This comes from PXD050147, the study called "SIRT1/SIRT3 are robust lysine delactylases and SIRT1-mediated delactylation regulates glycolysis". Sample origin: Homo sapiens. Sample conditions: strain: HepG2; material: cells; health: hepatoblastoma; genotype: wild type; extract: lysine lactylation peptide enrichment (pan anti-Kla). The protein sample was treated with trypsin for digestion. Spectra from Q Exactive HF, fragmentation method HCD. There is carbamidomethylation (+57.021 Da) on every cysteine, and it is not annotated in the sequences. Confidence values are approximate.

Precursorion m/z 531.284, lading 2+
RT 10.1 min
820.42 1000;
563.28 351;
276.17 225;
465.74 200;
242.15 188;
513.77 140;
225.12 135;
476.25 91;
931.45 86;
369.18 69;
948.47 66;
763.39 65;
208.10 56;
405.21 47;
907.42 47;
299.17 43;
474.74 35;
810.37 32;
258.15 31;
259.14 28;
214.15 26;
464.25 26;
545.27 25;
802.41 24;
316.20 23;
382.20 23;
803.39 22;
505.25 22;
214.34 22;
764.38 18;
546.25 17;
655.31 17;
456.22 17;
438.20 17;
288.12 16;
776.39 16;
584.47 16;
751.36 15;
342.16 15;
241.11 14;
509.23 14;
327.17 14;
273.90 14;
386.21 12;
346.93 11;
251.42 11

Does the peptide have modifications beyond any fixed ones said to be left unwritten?
Yes, namely lactylation on K4.

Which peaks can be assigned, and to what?
276.17 is y2 +TR; 405.21 is y3 +E; 476.25 is y4 +A; 563.28 is y5 +S; 763.39 is y6 +K[+72.0211]; 382.20 is y6(2+); 820.42 is y7 +G; 948.47 is y8 +Q; 474.74 is y8(2+); 242.15 is b2 +LQ; 299.17 is b3 +G; 259.14 is y2-NH3; 545.27 is y5-H2O; 546.25 is y5-NH3; 802.41 is y7-H2O; 803.39 is y7-NH3; 931.45 is y8-NH3; 465.74 is y8-H2O(2+); 225.12 is b2-NH3; 214.15 is a2; 258.15 is internal GK[+72.0211]; 288.12 is internal SAE

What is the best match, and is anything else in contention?
LQGK[+72.0211]SAETR (0.90)

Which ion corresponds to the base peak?
At m/z 820.42 the ion is y7, which denotes the last 7 residues (GKSAETR), charge 1+.

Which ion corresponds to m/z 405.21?
The ion y3 accounts for m/z 405.21: the last 3 residues (ETR), charge 1+.